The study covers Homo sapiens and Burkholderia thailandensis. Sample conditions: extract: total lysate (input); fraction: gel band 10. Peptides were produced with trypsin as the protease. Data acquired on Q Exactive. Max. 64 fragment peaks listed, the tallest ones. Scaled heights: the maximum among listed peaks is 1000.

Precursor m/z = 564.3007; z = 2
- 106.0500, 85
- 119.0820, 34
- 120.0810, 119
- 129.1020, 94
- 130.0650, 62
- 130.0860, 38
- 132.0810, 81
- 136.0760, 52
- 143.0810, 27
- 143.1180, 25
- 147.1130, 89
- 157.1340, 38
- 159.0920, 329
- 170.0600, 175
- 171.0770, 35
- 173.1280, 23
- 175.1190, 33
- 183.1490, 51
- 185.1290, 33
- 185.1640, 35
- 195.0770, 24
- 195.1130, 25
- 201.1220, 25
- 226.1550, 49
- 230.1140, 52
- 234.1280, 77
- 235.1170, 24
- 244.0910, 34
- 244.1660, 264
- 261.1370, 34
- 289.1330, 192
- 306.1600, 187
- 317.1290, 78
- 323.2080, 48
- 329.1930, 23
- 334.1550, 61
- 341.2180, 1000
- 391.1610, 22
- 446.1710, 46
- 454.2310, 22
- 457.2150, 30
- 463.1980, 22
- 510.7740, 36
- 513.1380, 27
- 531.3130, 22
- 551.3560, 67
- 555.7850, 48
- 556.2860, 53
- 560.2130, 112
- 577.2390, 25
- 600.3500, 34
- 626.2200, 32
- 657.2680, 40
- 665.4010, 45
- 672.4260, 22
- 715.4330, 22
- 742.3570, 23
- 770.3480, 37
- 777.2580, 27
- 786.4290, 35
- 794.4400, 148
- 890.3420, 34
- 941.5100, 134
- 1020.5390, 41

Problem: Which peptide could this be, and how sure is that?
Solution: WFENPIPPK, probability 99%

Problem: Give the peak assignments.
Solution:
y1 +K	147.1130
y2 +P	244.1660
y3 +P	341.2180
y5 +PI	551.3560
y6 +N	665.4010
y7 +E	794.4400
y8 +F	941.5100
b2 +WF	334.1550
b3 +E	463.1980
b4 +N	577.2390
y1-H2O	129.1020
y1-NH3	130.0860
y2-H2O	226.1550
y3-H2O	323.2080
b4-NH3	560.2130
b5-NH3	657.2680
b6-NH3	770.3480
a2	306.1600
parent-NH3 2+	555.7850
internal-PP	195.1130
internal-EN	244.0910
internal-FEN	391.1610
internal-ENPI	454.2310
imm F	120.0810
imm W	159.0920
parent-NH3 2+ isotope	556.2860